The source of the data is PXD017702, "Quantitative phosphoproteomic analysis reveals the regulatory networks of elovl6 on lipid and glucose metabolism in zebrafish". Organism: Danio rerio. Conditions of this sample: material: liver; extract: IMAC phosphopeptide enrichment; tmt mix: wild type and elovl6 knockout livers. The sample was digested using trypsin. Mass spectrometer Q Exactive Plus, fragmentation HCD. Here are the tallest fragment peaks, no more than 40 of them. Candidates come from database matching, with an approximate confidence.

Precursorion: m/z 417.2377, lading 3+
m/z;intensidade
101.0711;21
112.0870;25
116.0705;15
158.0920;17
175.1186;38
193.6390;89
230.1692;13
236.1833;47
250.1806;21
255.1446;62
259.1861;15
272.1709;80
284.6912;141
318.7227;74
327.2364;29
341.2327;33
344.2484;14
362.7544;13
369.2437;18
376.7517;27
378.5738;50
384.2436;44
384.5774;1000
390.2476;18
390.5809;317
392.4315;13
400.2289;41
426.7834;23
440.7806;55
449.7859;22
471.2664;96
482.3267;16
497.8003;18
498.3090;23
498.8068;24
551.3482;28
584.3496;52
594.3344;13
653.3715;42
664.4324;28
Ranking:
1) (+229.16)-RLS(+79.97)LAQPR (99%)
Error: +0.5 ppm
Matched intensity: 69%
Taxon: Danio rerio
Stretches of unproven order: none
Annotation: 175.1186 -> y1, 272.1709 -> y2, 400.2289 -> y3, 471.2664 -> y4, 584.3496 -> y5, 193.6390 -> b1^2, 250.1806 -> b2^2, 158.0920 -> y1-NH3, 255.1446 -> y2-NH3, 653.3715 -> y6-H3PO4, 482.3267 -> b2-NH3, 284.6912 -> b3-H3PO4^2, 341.2327 -> b4-H3PO4^2, 376.7517 -> b5-H3PO4^2, 440.7806 -> b6-H3PO4^2, 384.5774 -> prec-H3PO4^3, 101.0711 -> imm. Q, 112.0870 -> imm. R-NH3, 230.1692 -> cleaved tag